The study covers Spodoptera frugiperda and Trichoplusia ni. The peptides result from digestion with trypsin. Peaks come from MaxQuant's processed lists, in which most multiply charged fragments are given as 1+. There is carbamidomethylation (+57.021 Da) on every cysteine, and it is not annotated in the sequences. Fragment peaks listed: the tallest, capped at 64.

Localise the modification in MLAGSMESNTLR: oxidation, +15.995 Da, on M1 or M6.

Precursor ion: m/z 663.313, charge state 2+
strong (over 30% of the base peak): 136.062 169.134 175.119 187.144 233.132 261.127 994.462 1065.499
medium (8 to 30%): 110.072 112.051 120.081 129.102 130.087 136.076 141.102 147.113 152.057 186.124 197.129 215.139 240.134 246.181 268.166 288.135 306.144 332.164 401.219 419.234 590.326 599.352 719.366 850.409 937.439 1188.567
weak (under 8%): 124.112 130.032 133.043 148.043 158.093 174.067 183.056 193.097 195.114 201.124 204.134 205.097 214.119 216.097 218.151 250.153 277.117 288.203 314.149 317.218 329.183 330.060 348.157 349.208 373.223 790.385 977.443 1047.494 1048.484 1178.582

The modification resides on M1; written in full, M(+15.99)LAGSMESNTLR. It is M1, and not M6, that fits b2 at 261.127, y9 at 994.462 and y10 at 1065.499.

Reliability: 99%
Assigned peaks: 233.132 [a2]; 1065.499 [y10]; 994.462 [y9]; 261.127 [b2]; 187.144 [int TL-CO]; 175.119 [y1]; 332.164 [b3]; 719.366 [y6]; 590.326 [y5]; 197.129 [b2-CH4SO]; 268.166 [b3-CH4SO]; 937.439 [y8]; 850.409 [y7]; 215.139 [int TL]; 1178.582 [y11]; 288.203 [y2]; 329.183 [int NTL]; 977.443 [y9-NH3]; 1047.494 [y10-H2O]; 158.093 [y1-NH3]; 216.097 [int NT]